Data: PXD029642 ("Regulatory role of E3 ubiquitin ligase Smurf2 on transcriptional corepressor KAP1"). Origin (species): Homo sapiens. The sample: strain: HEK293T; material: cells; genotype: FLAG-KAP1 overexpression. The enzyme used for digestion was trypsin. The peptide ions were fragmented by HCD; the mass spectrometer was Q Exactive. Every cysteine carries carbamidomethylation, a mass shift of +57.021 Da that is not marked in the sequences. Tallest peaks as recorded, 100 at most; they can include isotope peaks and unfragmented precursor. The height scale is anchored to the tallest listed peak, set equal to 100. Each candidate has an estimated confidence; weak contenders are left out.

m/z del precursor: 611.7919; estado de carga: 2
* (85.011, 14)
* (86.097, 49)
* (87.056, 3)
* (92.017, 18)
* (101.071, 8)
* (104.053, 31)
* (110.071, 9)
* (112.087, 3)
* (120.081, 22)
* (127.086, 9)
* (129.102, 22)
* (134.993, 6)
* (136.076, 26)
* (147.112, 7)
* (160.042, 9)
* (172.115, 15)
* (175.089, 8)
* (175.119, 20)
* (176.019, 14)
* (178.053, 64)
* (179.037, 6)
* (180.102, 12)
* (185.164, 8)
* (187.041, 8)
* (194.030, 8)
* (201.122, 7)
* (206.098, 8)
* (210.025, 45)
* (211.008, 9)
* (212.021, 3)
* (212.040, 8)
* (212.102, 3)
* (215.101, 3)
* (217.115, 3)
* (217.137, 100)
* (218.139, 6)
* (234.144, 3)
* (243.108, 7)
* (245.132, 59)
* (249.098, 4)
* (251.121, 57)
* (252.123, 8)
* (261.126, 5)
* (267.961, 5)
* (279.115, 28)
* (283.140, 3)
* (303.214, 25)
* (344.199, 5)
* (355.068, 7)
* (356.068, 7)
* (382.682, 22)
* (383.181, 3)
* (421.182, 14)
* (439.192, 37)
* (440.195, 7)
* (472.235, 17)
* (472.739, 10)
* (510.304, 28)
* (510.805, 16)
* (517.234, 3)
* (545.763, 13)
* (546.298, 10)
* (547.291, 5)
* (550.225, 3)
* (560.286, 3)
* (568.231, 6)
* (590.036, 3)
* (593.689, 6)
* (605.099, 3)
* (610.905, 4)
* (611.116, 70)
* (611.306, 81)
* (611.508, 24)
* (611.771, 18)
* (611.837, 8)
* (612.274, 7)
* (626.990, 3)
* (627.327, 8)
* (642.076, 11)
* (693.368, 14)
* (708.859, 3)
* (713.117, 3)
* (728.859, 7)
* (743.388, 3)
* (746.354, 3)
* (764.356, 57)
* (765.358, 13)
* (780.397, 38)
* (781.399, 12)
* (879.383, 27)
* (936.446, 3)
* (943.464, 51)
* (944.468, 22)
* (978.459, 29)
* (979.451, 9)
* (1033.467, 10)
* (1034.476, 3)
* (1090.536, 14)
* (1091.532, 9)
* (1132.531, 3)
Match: MIVDPVEPHGE 99%
Chemical formula: C53H83N13O18S | Precursor error: -0.6 ppm | Share of listed intensity explained: 30% | Bond coverage: 5 of 10 | Protein match: Transcription intermediary factor 1-beta (TRIM28, Q13263) | Protein positions: 378-388 | Species: Homo sapiens | Peptide ends: one end was not made by the enzyme
Ions assigned: 439.192 [y4], 568.231 [y5], 764.356 [y7], 382.682 [y7++], 879.383 [y8], 978.459 [y9], 245.132 [b2], 344.199 [b3], 421.182 [y4-H2O], 550.225 [y5-H2O], 746.354 [y7-H2O], 217.137 [a2], 560.286 [int(PVEPH)], 86.097 [immonium L/I], 104.053 [immonium M], 110.071 [immonium H], 218.139 [a2 isotope], 383.181 [y7++ isotope], 440.195 [y4 isotope], 765.358 [y7 isotope]